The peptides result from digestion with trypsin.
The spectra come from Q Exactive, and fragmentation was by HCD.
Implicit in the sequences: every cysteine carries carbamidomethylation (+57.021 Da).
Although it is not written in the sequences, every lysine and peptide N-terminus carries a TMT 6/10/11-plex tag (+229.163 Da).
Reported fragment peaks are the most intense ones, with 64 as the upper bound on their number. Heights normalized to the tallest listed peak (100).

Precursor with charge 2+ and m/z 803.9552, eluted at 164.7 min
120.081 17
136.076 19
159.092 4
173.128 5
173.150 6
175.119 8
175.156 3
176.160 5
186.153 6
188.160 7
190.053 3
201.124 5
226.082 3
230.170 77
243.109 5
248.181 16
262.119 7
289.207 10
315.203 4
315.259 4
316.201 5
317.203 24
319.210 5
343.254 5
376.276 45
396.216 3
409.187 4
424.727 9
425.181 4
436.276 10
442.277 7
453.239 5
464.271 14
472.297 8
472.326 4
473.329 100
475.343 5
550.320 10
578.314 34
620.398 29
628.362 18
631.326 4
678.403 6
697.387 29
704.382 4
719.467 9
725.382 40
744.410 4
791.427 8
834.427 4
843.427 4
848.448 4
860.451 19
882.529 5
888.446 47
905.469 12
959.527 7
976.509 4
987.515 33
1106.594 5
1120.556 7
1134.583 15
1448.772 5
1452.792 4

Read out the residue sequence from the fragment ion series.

The precursor appears at m/z 803.9552 with charge 2+; its neutral mass is 1605.896 Da.

The y-ion series, read from the C-terminus, with a start of 19.018 (water plus a proton):
y1 376.276: +357.258 = K(+229.16)
y2 473.329: +97.053 = P
y3 620.398: +147.069 = F
y4 719.467: +99.069 = V
y5 882.529: +163.062 = Y
Spacing between the final y ion and MH+: 724.37 = residues not identified by this step

b ladder, read from the N-terminal end, beginning with a proton (1.007):
b1 317.203: +316.196 = S with the terminal +229.16
b2 464.271: +147.068 = F
b3 578.314: +114.043 = N
b4 725.382: +147.068 = F
b5 888.446: +163.064 = Y
b6 987.515: +99.069 = V
b7 1134.583: +147.068 = F
From: last b ion; to: whole peptide (MH+ - H2O); difference: 454.31 = a mass that would fit K(+229.16) + P

The matching peptide is SFNFYVFPK; 1605.896 Da is its calculated mass.

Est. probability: 99%
Fragment matches:
immonium F: 120.081
immonium Y: 136.076
intact tag: 230.170
internal-FN: 262.119
a1: 289.207
b1: 317.203
y1: 376.276
internal-FNF: 409.187
internal-NFY: 425.181
a2: 436.276
b2: 464.271
y2: 473.329
a3: 550.320
b3: 578.314
y3: 620.398
a4: 697.387
y4: 719.467
b4: 725.382
a5: 860.451
y5: 882.529
b5: 888.446
b6: 987.515
a7: 1106.594
b7: 1134.583